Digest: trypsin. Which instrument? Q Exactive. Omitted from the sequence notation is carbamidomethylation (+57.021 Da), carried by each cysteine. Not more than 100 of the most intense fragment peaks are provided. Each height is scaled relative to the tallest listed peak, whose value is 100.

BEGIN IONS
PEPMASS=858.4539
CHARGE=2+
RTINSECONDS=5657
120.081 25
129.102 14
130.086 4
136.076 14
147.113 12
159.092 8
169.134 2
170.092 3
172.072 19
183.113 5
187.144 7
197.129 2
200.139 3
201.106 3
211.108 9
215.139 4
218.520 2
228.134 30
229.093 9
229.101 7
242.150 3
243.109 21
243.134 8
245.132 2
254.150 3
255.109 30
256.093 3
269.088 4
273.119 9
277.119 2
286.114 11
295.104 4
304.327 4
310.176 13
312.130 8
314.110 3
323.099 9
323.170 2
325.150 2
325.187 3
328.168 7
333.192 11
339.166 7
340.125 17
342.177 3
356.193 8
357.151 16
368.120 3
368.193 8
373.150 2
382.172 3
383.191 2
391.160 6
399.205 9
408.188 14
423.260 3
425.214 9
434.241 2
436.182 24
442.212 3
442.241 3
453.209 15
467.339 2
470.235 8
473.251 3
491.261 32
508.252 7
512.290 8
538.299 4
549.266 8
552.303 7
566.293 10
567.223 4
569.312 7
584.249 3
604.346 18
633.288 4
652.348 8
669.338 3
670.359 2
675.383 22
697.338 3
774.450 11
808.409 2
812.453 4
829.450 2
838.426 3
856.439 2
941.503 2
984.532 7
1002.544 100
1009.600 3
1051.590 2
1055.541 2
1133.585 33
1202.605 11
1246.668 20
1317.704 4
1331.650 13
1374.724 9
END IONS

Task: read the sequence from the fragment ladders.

Precursor record: m/z 858.4539 | charge 2+ | neutral mass 1714.893 Da.

y series, read from the C-terminus, starting from water plus a proton (19.018):
y1 147.113: +128.095 = K
y2 333.192: +186.079 = W
y3 434.241: +101.049 = T
y4 491.261: +57.020 = G
y5 604.346: +113.085 = L/I
y6 675.383: +71.037 = A
y7 774.450: +99.067 = V
y9 1002.544: +228.094 = perhaps D + L/I, or E + V, or M + P, or N + N (order unknown)
y10 1133.585: +131.041 = M
y11 1246.668: +113.083 = L/I
y12 1317.704: +71.036 = A
y13 1374.724: +57.020 = G
Gap between the last y ion and the whole peptide (MH+): 341.18 = a gap, not read here

The b series goes from the N-terminus, and its starting value is a proton (1.007):
b2 228.134: +227.127 = perhaps A + R, or L/I + N, or Q + V (order unknown)
b3 342.177: +114.043 = N
b ion 470.235: +128.058 = perhaps Q, or A + G (order unknown)

So far the sequence reads <gap 227.127>NGALM<gap 228.094>VALGTWK, with masses in place of the unread parts. L is written for L/I.

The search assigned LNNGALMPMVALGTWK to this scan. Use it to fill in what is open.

Gap 227.127 -> LN (227.127)
Gap 228.094 -> PM (228.093)
Calculated mass 1714.890 Da; observed 1714.893 Da.

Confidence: almost certain
Labelled peaks: 129.102 -> y1-H2O, 130.086 -> y1-NH3, 147.113 -> y1, 159.092 -> Imm-W, 200.139 -> a2, 201.106 -> int. MP-CO, 211.108 -> b2-NH3, 228.134 -> b2, 229.093 -> int. NN, 229.101 -> int. MP, 242.150 -> int. GAL, 243.109 -> int. NGA, 245.132 -> int. LM, 286.114 -> int. NNG, 325.150 -> b3-NH3, 328.168 -> int. PMV, 333.192 -> y2, 342.177 -> b3, 356.193 -> int. NGAL, 357.151 -> int. NNGA, 382.172 -> b4-NH3, 399.205 -> int. PMVA, 434.241 -> y3, 442.241 -> a5, 453.209 -> b5-NH3, 470.235 -> b5, 473.251 -> y4-H2O, 491.261 -> y4, 512.290 -> int. PMVAL, 566.293 -> b6-NH3, 569.312 -> int. PMVALG, 604.346 -> y5, 675.383 -> y6, 697.338 -> b7-NH3, 774.450 -> y7, 984.532 -> y9-H2O, 1002.544 -> y9, 1133.585 -> y10, 1246.668 -> y11, 1317.704 -> y12, 1374.724 -> y13
Likely interfering peptide: NGTIEFNEFLEIYK (2+), giving 172.072 -> b2, 273.119 -> b3, 310.176 -> y2, 423.260 -> y3, 552.303 -> y4, 812.453 -> y6, 941.503 -> y7, 1055.541 -> y8, 1202.605 -> y9, 1331.650 -> y10